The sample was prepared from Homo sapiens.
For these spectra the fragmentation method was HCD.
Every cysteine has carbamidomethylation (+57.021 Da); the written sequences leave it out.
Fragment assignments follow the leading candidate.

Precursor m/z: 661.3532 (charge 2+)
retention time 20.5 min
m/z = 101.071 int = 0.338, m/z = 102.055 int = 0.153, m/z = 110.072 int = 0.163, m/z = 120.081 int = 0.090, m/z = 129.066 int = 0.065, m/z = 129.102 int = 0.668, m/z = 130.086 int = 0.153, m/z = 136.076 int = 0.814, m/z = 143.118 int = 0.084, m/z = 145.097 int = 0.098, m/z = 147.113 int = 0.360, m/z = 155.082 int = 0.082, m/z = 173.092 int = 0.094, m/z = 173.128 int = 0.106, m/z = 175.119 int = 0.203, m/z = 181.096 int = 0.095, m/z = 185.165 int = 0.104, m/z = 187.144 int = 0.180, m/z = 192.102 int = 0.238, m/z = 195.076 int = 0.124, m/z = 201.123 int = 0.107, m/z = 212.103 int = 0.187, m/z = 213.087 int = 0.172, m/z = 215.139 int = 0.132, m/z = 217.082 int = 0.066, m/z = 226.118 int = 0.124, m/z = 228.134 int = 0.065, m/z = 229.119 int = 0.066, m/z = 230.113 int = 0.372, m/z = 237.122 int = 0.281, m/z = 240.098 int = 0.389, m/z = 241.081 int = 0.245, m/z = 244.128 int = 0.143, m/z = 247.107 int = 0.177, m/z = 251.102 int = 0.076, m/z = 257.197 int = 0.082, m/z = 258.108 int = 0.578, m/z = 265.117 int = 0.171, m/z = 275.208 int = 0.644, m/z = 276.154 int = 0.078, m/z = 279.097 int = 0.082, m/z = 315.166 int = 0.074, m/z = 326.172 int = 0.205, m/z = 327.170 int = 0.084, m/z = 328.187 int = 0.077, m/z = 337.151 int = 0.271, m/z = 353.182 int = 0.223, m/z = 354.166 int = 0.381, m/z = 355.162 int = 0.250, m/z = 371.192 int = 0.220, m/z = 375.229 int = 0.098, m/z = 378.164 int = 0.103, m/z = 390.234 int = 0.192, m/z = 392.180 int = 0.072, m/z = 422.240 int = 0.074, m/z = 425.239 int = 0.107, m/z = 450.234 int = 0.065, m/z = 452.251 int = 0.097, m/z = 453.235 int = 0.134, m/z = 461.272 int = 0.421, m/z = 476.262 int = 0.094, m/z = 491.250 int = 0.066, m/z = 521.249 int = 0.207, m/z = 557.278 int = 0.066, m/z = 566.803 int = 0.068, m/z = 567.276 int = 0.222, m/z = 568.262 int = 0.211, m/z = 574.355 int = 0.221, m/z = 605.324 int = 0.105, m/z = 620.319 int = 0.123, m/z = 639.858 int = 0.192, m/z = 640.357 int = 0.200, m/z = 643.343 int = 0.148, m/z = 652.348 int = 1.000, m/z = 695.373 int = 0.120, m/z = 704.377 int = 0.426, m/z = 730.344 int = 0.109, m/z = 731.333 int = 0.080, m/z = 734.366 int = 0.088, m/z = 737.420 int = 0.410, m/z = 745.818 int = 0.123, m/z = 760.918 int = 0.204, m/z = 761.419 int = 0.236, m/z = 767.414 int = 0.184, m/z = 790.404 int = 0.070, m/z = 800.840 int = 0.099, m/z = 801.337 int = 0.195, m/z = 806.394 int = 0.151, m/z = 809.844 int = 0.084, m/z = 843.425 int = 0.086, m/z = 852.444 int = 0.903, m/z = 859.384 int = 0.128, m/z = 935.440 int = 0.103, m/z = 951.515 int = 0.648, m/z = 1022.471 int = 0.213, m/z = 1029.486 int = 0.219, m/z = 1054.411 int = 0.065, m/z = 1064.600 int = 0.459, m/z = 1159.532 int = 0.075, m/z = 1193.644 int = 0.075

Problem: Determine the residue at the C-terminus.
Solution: Lysine (K)

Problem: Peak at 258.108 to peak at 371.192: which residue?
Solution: Observed difference: 113.084. Matching residue: leucine or isoleucine (L/I). Residue mass: 113.084.

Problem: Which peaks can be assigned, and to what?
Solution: 147.113: y_1; 275.208: y_2; 390.234: y_3; 461.272: y_4; 574.355: y_5; 737.420: y_6; 852.444: y_7; 951.515: y_8; 476.262: y_8^2; 1064.600: y_9; 1193.644: y_10; 258.108: b_2; 371.192: b_3; 129.102: y_1-H2O; 130.086: y_1-NH3; 257.197: y_2-H2O; 240.098: b_2-H2O; 241.081: b_2-NH3; 353.182: b_3-H2O; 354.166: b_3-NH3; 452.251: b_4-H2O; 453.235: b_4-NH3; 567.276: b_5-H2O; 568.262: b_5-NH3; 730.344: b_6-H2O; 843.425: b_7-H2O; 1029.486: b_9-H2O; 101.071: a_1; 230.113: a_2; 652.348: parent-H2O^2; 244.128: int. DK; 251.102: int. DY-CO; 279.097: int. DY; 315.166: int. ADK; 328.187: int. IVD; 378.164: int. VDY; 392.180: int. DYI; 491.250: int. IVDY; 102.055: imm(E); 136.076: imm(Y)

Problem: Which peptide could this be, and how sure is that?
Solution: QEIVDYIADKK
Probability correct: 99%

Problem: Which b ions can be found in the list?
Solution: b2 and b3.

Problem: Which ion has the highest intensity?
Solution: m/z 652.348 is due to parent-H2O^2, that is, the whole peptide after loss of water.

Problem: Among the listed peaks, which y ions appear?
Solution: y1, y2, y3, y4, y5, y6, y7, y8, y9 and y10.

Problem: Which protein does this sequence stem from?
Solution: Acyl carrier protein, mitochondrial (NDUFAB1, O14561), residues 142 to 152.